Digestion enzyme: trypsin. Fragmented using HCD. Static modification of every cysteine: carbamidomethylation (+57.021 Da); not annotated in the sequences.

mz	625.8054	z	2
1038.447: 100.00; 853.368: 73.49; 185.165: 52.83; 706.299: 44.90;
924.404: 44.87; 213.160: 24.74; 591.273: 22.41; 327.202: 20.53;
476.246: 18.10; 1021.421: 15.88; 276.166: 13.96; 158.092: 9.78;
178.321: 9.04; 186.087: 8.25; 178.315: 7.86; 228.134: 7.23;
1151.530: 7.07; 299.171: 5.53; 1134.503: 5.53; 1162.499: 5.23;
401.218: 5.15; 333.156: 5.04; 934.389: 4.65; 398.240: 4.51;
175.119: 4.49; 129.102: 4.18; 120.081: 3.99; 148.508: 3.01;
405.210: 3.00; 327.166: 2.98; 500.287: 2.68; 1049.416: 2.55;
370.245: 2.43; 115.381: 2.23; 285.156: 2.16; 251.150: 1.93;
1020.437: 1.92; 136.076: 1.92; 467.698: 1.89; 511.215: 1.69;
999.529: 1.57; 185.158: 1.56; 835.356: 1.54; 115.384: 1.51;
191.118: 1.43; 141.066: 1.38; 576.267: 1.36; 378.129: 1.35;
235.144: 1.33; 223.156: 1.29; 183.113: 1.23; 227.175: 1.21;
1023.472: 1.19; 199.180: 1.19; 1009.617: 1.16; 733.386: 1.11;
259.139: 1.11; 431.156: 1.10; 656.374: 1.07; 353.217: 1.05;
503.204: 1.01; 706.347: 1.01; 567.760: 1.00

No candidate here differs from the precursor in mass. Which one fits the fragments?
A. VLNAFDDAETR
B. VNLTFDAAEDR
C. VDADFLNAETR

VLNAFDDAETR, option A. Number of matched b and y ions: 14 for A, 5 for B and 6 for C.

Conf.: high
Peak annotations: 120.081: imm. F | 158.092: y(1)-NH3+ | 175.119: y(1)+ | 185.165: a(2)+ | 186.087: internal NA | 213.160: b(2)+ | 228.134: internal LN | 259.139: y(2)-NH3+ | 276.166: y(2)+ | 299.171: internal LNA | 327.202: b(3)+ | 333.156: internal NAF | 370.245: a(4)+ | 378.129: internal FDD | 398.240: b(4)+ | 405.210: y(3)+ | 476.246: y(4)+ | 511.215: y(9)-NH3++ | 567.760: y(10)-NH3++ | 576.267: y(10)++ | 591.273: y(5)+ | 706.299: y(6)+ | 835.356: y(7)-H2O+ | 853.368: y(7)+ | 924.404: y(8)+ | 1020.437: y(9)-H2O+ | 1021.421: y(9)-NH3+ | 1038.447: y(9)+ | 1134.503: y(10)-NH3+ | 1151.530: y(10)+